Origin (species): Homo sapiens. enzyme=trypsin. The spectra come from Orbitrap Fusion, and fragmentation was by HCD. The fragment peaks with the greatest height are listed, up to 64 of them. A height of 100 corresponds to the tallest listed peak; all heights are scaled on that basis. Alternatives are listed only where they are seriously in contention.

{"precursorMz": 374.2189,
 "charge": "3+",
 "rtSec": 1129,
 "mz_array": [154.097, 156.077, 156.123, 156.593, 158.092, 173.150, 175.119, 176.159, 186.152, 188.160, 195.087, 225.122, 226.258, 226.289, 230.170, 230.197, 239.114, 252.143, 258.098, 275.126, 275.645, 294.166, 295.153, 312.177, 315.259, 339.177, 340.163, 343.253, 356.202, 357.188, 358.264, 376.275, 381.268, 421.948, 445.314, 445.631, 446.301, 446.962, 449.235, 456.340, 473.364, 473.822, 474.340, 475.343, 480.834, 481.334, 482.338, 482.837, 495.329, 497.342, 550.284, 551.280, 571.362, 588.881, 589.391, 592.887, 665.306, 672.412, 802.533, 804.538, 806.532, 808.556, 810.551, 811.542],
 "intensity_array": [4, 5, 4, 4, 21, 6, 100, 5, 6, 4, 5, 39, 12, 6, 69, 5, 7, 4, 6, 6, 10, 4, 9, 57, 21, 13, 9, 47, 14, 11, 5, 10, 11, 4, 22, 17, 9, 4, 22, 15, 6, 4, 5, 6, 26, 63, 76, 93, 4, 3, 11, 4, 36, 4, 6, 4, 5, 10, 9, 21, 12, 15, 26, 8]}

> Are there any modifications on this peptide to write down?
Yes; a TMT 6/10/11-plex tag on the N-terminus and deamidation on N3.

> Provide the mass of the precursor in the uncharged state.
Applying (m/z − 1.00728) × 3 yields 1119.635 Da.

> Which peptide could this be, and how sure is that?
(tmt)-LLN(deam)THHR (0.99)

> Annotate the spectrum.
175.119 = y(1), 230.170 = intact tag, 312.177 = y(2), 343.253 = b(1), 225.122 = y(3)++, 571.362 = b(3), 449.235 = y(3), 158.092 = y(1)-NH3, 315.259 = a(1), 456.340 = b(2), 550.284 = y(4), 672.412 = b(4), 275.645 = y(4)++, 295.153 = y(2)-NH3, 665.306 = y(5), 156.593 = y(2)++, 294.166 = y(2)-H2O